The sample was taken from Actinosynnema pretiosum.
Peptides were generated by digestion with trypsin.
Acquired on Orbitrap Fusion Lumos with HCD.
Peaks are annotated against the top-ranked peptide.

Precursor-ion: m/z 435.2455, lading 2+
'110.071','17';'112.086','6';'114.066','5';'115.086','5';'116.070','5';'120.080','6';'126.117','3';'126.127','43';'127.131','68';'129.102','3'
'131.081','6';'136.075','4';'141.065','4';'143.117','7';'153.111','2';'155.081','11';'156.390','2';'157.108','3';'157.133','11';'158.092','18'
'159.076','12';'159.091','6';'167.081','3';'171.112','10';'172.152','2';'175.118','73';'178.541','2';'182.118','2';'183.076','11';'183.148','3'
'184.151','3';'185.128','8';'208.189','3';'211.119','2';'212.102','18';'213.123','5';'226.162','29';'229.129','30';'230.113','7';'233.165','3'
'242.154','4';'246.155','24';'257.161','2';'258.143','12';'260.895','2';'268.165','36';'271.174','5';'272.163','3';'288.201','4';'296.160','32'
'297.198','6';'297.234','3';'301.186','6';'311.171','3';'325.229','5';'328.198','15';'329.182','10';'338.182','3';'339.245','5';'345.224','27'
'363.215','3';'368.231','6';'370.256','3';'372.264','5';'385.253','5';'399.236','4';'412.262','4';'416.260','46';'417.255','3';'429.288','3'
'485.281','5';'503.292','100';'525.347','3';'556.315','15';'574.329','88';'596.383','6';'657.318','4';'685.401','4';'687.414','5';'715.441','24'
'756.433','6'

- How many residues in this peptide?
  A total of 9 residues.

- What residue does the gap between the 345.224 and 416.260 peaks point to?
  Spacing 71.036 -> alanine (A), residue mass 71.037.

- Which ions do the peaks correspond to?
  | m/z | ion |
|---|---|
| 112.086 | imm R-NH3 |
| 131.081 | int AS-CO |
| 141.065 | int AS-H2O |
| 143.117 | int AV-CO |
| 155.081 | a2 |
| 157.108 | y1-H2O |
| 157.133 | int AI-CO |
| 158.092 | y1-NH3 |
| 159.076 | int AS |
| 171.112 | int AV |
| 175.118 | y1 |
| 183.076 | b2 |
| 185.128 | int AI |
| 212.102 | int ASA-H2O |
| 229.129 | y2-NH3 |
| 230.113 | int ASA |
| 246.155 | y2 |
| 258.143 | int SAV |
| 268.165 | a3 |
| 296.160 | b3 |
| 328.198 | y3-NH3 |
| 329.182 | int ASAV |
| 345.224 | y3 |
| 399.236 | y4-NH3 |
| 416.260 | y4 |
| 485.281 | y5-H2O |
| 503.292 | y5 |
| 556.315 | y6-H2O |
| 574.329 | y6 |
| 687.414 | y7 |

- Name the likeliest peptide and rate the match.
  - [-17.0265]-QAIASAVAR [secure, 99%]